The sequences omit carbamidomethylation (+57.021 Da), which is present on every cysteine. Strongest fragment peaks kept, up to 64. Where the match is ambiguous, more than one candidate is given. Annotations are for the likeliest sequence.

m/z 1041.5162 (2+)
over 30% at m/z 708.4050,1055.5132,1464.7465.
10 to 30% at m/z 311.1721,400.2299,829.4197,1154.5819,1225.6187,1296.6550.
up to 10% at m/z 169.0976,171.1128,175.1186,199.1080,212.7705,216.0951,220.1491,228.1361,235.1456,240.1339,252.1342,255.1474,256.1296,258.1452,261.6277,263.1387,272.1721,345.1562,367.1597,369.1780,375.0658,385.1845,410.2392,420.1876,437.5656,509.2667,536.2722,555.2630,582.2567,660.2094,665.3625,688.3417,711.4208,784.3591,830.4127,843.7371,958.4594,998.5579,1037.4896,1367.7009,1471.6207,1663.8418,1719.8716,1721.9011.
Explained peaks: int PA = 169.0976, int AV = 171.1128, y1 = 175.1186, int PT = 199.1080, int PAA = 240.1339, y2-NH3 = 255.1474, int GPT = 256.1296, y2 = 272.1721, int PAAA = 311.1721, b3-H2O = 345.1562, y4 = 400.2299, int PAAAV = 410.2392, b4 = 420.1876, y9 = 829.4197, y10 = 958.4594, y11 = 1055.5132, y12 = 1154.5819, y13 = 1225.6187, y14 = 1296.6550, y15 = 1367.7009, y16 = 1464.7465, y19 = 1719.8716
Candidate peptides:
#1 FSQGPTPAAAVPEGTAAEGAPR, probability 99%
Molecular formula: C90H140N26O31
Calculated mass: 2081.0178 Da
Precursor mass error: +0.0 ppm
Bonds covered: 13 of 21
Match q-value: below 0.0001
Source protein: tRNA-dihydrouridine(47) synthase [NAD(P)(+)]-like (DUS3L, Q96G46)
Residues: 235-256
Species: Homo sapiens
Measured neutral mass: 2081.018 Da
Order taken from the database: F1-Q3, P5-T6, G14-E18, G19-A20

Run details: The sample material stems from Homo sapiens. Sample details: strain: OSU-CLL; material: cells; treatment: alkyne-tagged analog 19; time: 2 h; extract: click-chemistry biotin azide streptavidin pull-down, tryptic digest. Protein digestion was performed with trypsin. Mass spectrometer: Orbitrap Fusion Lumos. Fragmentation method: HCD.